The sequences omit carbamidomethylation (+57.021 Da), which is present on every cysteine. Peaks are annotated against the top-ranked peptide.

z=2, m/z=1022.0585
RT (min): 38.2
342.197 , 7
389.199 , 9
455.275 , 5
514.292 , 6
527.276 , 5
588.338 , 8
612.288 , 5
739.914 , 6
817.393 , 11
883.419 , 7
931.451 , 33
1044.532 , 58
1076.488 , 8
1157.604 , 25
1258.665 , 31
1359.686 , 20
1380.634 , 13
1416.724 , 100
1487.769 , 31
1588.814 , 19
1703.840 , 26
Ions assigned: 588.338 = y5, 817.393 = y7 +ND, 931.451 = y8 +N, 1044.532 = y9 +L, 1157.604 = y10 +I, 1258.665 = y11 +T, 1359.686 = y12 +T, 1416.724 = y13 +G, 1487.769 = y14 +A, 1588.814 = y15 +T, 1703.840 = y16 +D
Proposed sequence: LLLDTAGTTILNNDQEALK
Confidence: 99%
Runners-up: none in contention
Mods: none
Calculated mass: 2042.0895 Da
Mass error: +6.3 ppm
Share of listed intensity explained: 84%
Residues whose order the peaks leave open: N13-D14, Q15-K19

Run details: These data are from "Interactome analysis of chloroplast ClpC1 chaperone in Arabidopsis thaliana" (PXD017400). The sample material stems from Arabidopsis thaliana. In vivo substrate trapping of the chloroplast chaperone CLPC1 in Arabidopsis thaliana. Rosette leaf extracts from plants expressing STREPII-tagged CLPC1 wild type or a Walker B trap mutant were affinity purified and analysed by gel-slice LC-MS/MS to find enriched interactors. Conditions of this sample: material: rosette leaf, StrepTactin affinity eluate. Digestion protease: trypsin. The instrument in this experiment was Q Exactive.